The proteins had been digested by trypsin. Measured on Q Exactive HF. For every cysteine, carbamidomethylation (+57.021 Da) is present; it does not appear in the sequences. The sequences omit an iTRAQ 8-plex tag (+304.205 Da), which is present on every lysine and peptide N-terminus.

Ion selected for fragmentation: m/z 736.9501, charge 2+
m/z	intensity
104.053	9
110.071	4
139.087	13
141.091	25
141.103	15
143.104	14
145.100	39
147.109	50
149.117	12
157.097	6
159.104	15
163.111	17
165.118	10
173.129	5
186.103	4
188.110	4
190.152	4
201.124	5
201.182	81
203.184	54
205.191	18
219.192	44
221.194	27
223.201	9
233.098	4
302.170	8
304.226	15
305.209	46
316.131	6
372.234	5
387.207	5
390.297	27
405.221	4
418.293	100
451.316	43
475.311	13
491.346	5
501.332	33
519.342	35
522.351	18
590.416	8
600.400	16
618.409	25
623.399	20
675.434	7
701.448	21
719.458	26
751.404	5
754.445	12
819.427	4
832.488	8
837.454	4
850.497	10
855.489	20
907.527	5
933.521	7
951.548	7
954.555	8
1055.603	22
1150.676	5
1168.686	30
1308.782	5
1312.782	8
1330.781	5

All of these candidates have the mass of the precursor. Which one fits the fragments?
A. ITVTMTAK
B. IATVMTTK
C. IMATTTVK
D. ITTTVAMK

Answer: A

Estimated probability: 0.99
Assignments: 451.32 [y1]; 522.35 [y2]; 623.40 [y3]; 754.45 [y4]; 855.49 [y5]; 954.56 [y6]; 1055.60 [y7]; 418.29 [b1]; 519.34 [b2]; 618.41 [b3]; 719.46 [b4]; 850.50 [b5]; 951.55 [b6]; 501.33 [b2-H2O]; 600.40 [b3-H2O]; 701.45 [b4-H2O]; 832.49 [b5-H2O]; 390.30 [a1]; 491.35 [a2]; 590.42 [a3]; 173.13 [int TV-CO]; 201.12 [int TV]; 302.17 [int TVT]; 104.05 [imm(M)]; 305.21 [tag ion]